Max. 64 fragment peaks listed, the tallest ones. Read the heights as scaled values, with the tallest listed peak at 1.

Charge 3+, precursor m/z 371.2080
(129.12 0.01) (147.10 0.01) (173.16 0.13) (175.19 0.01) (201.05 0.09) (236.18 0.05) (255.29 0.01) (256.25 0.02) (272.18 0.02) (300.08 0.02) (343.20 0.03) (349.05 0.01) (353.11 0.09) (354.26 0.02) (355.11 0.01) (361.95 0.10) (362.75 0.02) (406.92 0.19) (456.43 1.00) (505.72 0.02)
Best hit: TVVPEDARPK
Reliability: 99%
PTMs: none
Mass error: -1.0 ppm
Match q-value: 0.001
Protein: Translation initiation factor IF-2 (infB, Q8A2A1)
Organism: Bacteroides thetaiotaomicron
Residues the ladder does not order: T1-V2, P4-D6, A7-K10
Fragment matches: 173.16 -> a2; 201.05 -> b2; 236.18 -> y4 2+; 300.08 -> b3; 406.92 -> y7 2+; 456.43 -> y8 2+

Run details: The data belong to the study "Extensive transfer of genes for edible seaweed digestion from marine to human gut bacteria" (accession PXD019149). Species of origin: Bacteroides thetaiotaomicron. Experimental condition: strain: 3731. Protease used: trypsin. Which instrument? LTQ Orbitrap Classic. Expect fragment mass errors of up to 0.5 m/z.